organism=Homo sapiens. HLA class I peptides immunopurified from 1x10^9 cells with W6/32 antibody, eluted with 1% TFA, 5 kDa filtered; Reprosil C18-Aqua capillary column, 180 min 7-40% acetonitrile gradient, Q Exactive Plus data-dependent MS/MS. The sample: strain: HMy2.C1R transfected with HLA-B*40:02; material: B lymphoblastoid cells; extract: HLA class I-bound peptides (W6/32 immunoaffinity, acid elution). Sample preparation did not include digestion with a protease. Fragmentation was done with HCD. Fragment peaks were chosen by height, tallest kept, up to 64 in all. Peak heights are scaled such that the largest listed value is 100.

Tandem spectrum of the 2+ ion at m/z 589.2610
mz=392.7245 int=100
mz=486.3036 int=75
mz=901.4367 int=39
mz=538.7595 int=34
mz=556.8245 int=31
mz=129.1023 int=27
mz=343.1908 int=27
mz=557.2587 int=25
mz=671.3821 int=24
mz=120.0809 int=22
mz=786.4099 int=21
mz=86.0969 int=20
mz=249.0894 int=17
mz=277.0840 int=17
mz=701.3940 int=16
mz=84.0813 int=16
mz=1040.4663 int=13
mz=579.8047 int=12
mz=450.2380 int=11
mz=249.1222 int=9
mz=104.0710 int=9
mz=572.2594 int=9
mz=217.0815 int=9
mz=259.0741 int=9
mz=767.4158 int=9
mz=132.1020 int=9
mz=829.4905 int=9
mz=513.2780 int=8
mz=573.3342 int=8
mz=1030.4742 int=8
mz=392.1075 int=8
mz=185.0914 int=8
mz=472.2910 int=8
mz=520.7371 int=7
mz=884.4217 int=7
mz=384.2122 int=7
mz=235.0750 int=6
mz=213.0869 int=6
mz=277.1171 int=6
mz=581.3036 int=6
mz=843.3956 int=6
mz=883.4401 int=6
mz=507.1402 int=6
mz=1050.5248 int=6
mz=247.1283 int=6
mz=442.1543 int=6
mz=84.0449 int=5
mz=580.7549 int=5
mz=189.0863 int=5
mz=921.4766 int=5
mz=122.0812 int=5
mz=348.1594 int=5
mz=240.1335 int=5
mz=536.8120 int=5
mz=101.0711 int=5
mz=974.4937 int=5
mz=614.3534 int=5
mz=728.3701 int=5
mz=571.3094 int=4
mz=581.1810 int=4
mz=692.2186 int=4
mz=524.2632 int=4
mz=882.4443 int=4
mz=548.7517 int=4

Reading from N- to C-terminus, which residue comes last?
L/I, that is, leucine or isoleucine.

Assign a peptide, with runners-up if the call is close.
M(+15.99)EDDGQPRTL
Confidence: 99%

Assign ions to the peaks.
84.0449 [E-H2O immonium]; 86.0969 [L/I immonium]; 101.0711 [Q immonium]; 132.1020 [y1+]; 213.0869 [b2-CH4SO+]; 249.0894 [a2+]; 259.0741 [b2-H2O+]; 277.0840 [b2+]; 392.1075 [b3+]; 486.3036 [y4+]; 507.1402 [b4+]; 557.2587 [prec-CH4SO++]; 580.7549 [prec-NH3++]; 671.3821 [y6+]; 692.2186 [b6+]; 786.4099 [y7+]; 901.4367 [y8+]; 1030.4742 [y9+]